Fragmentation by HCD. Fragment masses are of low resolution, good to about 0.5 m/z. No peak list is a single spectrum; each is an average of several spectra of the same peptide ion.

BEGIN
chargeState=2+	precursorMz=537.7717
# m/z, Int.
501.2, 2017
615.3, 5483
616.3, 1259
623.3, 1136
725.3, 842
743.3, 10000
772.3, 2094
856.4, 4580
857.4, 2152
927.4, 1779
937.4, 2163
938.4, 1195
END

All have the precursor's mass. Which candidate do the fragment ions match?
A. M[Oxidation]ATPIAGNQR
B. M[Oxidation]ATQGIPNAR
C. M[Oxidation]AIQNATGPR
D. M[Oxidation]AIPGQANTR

The answer is M[Oxidation]AIQNATGPR, option C. The number of matched b and y ions is 3 for A, 2 for B, 5 for C and 3 for D.

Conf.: 99%
Explained peaks: y5 = 501.2 | y6 = 615.3 | y7 = 743.3 | y8 = 856.4 | y9 = 927.4 | y7-H2O = 725.3 | y6 13C = 616.3 | y8 13C = 857.4